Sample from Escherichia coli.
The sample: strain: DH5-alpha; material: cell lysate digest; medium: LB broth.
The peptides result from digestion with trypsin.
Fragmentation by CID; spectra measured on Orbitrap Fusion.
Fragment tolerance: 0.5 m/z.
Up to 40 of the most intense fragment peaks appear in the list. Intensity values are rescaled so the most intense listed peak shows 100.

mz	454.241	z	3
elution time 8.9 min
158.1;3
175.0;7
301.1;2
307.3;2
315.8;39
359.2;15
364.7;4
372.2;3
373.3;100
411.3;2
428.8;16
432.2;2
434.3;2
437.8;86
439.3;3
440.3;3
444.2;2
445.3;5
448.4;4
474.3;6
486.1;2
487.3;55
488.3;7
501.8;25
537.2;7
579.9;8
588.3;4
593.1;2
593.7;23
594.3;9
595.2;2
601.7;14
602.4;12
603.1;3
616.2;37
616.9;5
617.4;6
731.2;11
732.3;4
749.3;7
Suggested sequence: (tmt)-AADEDRDALR
How sure: 0.99
Modified residues: a TMT 6/10/11-plex tag on the N-terminus
Elemental formula: C52[13C]4H94N17[15N]O21
Theoretical neutral mass: 1359.6945 Da
Organism: Escherichia coli
What each peak is:
158.1	y1-NH3
175.0	y1
301.1	b1
315.8	y5++
359.2	y3
372.2	b2
373.3	y6++
428.8	y7-H2O++
437.8	y7++
444.2	b6++
474.3	y4
487.3	b3
488.3	b3 13C
501.8	b7++
537.2	b8++
588.3	a4
593.7	b9++
616.2	b4
731.2	b5
732.3	b5 13C